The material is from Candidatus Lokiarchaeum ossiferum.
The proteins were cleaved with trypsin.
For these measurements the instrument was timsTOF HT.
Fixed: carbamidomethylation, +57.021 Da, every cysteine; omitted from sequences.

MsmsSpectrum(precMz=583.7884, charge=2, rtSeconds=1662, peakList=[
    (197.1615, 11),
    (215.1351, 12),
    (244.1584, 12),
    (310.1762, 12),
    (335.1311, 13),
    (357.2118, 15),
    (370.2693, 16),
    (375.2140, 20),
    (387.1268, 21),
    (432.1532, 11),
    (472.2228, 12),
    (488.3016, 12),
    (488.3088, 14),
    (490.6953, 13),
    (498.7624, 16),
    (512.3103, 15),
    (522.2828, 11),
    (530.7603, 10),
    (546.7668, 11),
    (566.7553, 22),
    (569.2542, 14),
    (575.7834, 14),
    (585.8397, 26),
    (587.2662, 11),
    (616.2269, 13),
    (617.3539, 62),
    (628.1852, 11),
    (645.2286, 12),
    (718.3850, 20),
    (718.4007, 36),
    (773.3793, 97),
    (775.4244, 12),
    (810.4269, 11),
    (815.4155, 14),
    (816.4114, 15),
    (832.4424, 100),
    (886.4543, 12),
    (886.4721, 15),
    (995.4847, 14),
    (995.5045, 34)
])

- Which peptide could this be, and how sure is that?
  {"GNYNTEIEVK": 0.99}

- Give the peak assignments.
  335.1311	b3
357.2118	y3-H2O
432.1532	b4-NH3
488.3088	y4
546.7668	y9-NH3^2
617.3539	y5
718.4007	y6
815.4155	y7-NH3
832.4424	y7
995.5045	y8

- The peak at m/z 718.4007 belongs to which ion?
  The peak at m/z 718.4007 belongs to y6, i.e. the last 6 residues (TEIEVK), charge 1+.

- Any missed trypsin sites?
  None were missed.

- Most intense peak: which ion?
  m/z 832.4424, ion y7, the last 7 residues (NTEIEVK), charge 1+.

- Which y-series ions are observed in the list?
  y4, y5, y6, y7 and y8.